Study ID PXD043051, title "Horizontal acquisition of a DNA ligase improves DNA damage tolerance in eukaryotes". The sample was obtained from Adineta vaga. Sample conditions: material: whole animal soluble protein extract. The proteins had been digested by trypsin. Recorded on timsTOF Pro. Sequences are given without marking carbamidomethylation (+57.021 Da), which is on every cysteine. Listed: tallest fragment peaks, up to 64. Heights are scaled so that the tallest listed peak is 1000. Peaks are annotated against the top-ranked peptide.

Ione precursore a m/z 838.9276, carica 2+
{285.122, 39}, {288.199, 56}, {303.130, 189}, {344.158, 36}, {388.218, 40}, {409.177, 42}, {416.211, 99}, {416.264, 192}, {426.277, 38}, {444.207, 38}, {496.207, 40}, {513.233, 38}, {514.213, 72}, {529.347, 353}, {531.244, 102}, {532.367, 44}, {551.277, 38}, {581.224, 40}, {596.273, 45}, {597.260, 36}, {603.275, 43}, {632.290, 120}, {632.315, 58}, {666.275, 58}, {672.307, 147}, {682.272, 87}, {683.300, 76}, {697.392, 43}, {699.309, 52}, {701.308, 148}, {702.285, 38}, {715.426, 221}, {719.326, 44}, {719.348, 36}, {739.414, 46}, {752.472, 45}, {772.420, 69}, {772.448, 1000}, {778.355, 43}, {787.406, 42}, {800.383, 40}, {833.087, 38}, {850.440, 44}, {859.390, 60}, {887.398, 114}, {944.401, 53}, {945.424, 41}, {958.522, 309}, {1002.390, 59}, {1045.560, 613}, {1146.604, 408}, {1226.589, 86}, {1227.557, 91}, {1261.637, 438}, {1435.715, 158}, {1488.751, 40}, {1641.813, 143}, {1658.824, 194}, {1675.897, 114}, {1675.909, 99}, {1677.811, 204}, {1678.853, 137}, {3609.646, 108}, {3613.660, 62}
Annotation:
| m/z | ion |
|---|---|
| 288.199 | y2 +LR |
| 416.264 | y3 +Q |
| 529.347 | y4 +L |
| 715.426 | y5 +W |
| 772.448 | y6 +G |
| 958.522 | y7 +W |
| 1045.560 | y8 +S |
| 1146.604 | y9 +T |
| 1261.637 | y10 +D |
| 1488.751 | y12 +NL |
| 303.130 | b3 +STN |
| 416.211 | b4 +L |
| 531.244 | b5 +D |
| 632.290 | b6 +T |
| 719.326 | b7 +S |
| 285.122 | b3-H2O |
| 513.233 | b5-H2O |
| 514.213 | b5-NH3 |
| 701.308 | b7-H2O |
| 702.285 | b7-NH3 |
| 887.398 | b8-H2O |
| 944.401 | b9-H2O |
| 388.218 | a4 |
| 444.207 | internal TNLD |
Best candidate: STNLDTSWGWLQLR (0.99)
Calculated monoisotopic mass: 1675.8318 Da
Precursor mass error: +5.3 ppm
Intensity explained: 62%
Backbone bonds with an ion: 11 of 13
Residues whose order the peaks leave open: S1-T2, L13-R14